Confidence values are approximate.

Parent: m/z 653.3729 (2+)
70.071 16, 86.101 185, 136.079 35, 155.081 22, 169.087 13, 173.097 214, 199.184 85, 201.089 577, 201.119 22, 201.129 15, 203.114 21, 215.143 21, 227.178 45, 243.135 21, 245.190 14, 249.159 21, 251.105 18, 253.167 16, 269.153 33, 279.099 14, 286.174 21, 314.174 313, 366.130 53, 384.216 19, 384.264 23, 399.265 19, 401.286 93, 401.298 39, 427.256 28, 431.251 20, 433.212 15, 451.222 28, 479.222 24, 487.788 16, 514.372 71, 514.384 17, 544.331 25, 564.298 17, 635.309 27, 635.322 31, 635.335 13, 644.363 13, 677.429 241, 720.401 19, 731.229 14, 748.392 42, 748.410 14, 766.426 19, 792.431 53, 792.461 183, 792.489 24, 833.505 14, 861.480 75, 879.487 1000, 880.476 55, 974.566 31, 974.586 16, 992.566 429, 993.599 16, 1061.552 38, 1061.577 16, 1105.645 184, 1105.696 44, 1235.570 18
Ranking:
#1 AELLSDYIRLL | 99%
PTMs: none
Molecular formula: C60H100N14O18
Calculated monoisotopic mass: 1304.7340 Da
Bonds covered: 8 of 10
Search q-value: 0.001
Protein's organism: Homo sapiens
Order taken from the database: A1-E2
Annotated peaks: b(2) (201.089), internal EL (243.135), y(2) (245.190), internal DY (279.099), a(3) (286.174), b(3) (314.174), internal SDY (366.130), y(3)-NH3 (384.264), y(3) (401.286), b(4) (427.256), y(7)-H2O++ (431.251), y(8)-H2O++ (487.788), y(4) (514.372), y(9)-H2O++ (544.331), precursor-H2O++ (644.363), y(5) (677.429), y(6) (792.461), y(7)-H2O (861.480), y(7) (879.487), y(8)-H2O (974.566), y(8) (992.566), b(9) (1061.552), y(9) (1105.645)

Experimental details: Sample: Homo sapiens. Conditions of this sample: strain: LCL 721.220; material: B-lymphoblast cell line; genotype: HLA-B*44:05 with tapasin; extract: MHC class I immunoaffinity purified peptides, acid eluted; fraction: 2. Enzyme: none (no digestion step). MS used: TripleTOF 5600.